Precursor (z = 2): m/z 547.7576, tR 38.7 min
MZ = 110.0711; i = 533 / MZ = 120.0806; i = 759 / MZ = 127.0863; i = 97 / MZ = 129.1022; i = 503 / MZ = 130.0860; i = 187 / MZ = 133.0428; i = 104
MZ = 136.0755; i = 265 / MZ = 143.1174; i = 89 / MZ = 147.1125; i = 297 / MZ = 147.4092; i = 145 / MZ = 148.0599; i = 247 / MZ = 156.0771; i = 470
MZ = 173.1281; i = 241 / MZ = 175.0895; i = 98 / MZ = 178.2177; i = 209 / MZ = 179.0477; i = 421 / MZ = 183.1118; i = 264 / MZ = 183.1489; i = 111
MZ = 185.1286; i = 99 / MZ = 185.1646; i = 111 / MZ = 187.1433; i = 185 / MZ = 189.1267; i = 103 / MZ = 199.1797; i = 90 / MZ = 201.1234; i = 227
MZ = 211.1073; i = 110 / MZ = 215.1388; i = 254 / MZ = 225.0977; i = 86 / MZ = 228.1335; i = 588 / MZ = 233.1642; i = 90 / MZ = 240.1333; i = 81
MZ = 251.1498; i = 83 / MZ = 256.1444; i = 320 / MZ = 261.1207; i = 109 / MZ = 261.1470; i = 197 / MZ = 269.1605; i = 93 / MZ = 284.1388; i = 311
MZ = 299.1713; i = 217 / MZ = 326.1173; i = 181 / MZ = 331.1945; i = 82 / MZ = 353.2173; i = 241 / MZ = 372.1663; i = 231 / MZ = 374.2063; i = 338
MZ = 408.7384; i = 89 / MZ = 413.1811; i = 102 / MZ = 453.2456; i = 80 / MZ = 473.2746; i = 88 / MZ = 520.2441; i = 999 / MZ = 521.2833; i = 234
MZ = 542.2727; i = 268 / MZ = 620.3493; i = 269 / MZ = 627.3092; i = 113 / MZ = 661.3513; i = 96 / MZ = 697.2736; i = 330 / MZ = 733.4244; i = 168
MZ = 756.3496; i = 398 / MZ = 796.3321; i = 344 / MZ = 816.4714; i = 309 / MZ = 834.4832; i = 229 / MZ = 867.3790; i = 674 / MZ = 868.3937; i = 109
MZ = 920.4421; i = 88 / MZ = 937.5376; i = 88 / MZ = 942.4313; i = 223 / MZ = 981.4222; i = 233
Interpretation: LNAVSHFFC(cam) - secure
Mods: carbamidomethylation on C9
Calculated mass: 1093.5015 Da
Mass error: -0.8 ppm
Share of listed intensity explained: 30%
Cleavages seen: 6 of 8
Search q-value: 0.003
Observed mass: 1093.501 Da
Residues whose order the peaks leave open: S5-F7
Annotation: 120.0806 [imm(F)], 867.3790 [y7], 228.1335 [b2], 110.0711 [imm(H)], 179.0477 [y1], 697.2736 [y5], 981.4222 [y8], 372.1663 [int SHF], 299.1713 [b3], 326.1173 [y2], 211.1073 [b2-NH3], 868.3937 [y7 isotope], 133.0428 [imm(C(cam))]

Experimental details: Synthetic tryptic peptides representing human proteins were made in pools of about 1,000 peptides and measured by LC-MS/MS. Runs differ by peptide pool and by fragmentation method (HCD, CID, ETD, EThCD), to build a spectral library for deep-learning spectrum prediction. Sample details: run type: standard; material: synthetic tryptic peptide pool. The fragmentation method was HCD, and the measurements were made on Orbitrap Fusion ETD. Origin: chemical peptide synthesis.